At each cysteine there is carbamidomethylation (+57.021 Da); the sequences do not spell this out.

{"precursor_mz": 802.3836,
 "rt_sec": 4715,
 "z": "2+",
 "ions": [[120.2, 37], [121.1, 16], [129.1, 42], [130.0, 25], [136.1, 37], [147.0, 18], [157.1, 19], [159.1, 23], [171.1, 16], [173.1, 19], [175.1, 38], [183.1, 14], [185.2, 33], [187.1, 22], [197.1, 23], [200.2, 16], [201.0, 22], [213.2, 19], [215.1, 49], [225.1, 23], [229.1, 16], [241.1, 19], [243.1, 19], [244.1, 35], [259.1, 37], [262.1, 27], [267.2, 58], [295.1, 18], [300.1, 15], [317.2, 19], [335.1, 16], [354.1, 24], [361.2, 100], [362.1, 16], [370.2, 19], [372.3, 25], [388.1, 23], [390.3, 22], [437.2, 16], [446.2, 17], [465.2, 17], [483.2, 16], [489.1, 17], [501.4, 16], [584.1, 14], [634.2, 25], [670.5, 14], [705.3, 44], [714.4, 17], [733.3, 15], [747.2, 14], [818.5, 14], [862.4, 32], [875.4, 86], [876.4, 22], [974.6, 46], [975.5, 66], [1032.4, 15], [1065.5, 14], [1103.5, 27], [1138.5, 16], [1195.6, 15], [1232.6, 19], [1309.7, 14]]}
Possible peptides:
- ELEEEVGLAASDWR, very strong
PTMs: none
Formula: C69H106N18O26
Calculated monoisotopic mass: 1602.7526 Da
Backbone bonds with an ion: 10 of 13
Source protein: NTP pyrophosphohydrolase including oxidative damage repair enzymes (MSMEI_3655, I7G3I3)
Protein positions: 93-106
Taxon: Mycolicibacterium smegmatis
Labelled peaks:
361.2,y2
875.4,y8
215.1,a2
974.6,y9
705.3,y6
175.1,y1
1103.5,y10
634.2,y5
372.3,b3
354.1,b3-18
225.1,b2-18
159.1,imm W
876.4,y8 isotope
243.1,b2
1232.6,y11
157.1,y1-18
483.2,b4-18
362.1,y2 isotope
818.5,y7

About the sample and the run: Material from Mycolicibacterium smegmatis was analysed. Recorded for this sample: material: whole cells; medium: Middlebrook 7H9; time: mid-exponential phase (OD600 0.8); genotype: nagA deletion mutant. The protease here was trypsin. Instrument: Orbitrap Fusion. Fragments were measured at unit resolution, so match them within 0.5 m/z.